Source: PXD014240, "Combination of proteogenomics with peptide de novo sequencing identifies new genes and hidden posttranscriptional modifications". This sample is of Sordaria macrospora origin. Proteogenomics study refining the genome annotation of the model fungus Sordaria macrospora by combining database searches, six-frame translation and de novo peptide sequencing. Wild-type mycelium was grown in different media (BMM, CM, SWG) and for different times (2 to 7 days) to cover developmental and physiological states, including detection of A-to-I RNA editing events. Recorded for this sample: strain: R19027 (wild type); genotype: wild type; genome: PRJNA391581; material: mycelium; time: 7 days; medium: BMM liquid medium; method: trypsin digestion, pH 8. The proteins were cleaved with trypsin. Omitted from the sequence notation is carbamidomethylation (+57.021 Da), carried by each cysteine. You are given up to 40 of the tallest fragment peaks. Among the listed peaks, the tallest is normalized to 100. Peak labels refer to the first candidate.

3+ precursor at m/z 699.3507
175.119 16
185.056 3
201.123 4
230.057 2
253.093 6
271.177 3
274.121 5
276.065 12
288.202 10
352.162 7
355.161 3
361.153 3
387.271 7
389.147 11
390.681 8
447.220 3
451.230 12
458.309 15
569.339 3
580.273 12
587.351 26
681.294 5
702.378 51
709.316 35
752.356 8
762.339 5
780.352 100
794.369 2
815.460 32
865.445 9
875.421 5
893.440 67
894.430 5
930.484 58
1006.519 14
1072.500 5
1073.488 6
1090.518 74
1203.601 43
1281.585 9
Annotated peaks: y1 (175.12), y2 (288.20), y3 (387.27), y4 (458.31), y5 (587.35), y6 (702.38), y7 (815.46), y8 (930.48), y9 (1090.52), y10 (1203.60), b2 (253.09), b3 (352.16), b4 (451.23), b5 (580.27), b6 (709.32), b6^2 (355.16), b7 (780.35), b7^2 (390.68), b8 (893.44), b8^2 (447.22), b9 (1006.52), b11 (1281.59), y2-NH3 (271.18), y5-H2O (569.34), y9-H2O (1072.50), y9-NH3 (1073.49), b7-H2O (762.34), b8-H2O (875.42), a7 (752.36), a8 (865.45), int(LC) (274.12), int(CD) (276.07), int(LCD) (389.15)
Peptide candidates:
1. HDVVEEAILCDIDEAVIR (prob. 99%)
PTMs: only the fixed ones
Intensity explained: 97%
Backbone bonds with an ion: 16 of 17
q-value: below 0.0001
Source protein: PABS domain-containing protein (SMACR_06606, A0A8S8ZQ55)
Precursor neutral mass: 2095.030 Da
Residues whose order the peaks leave open: H1-D2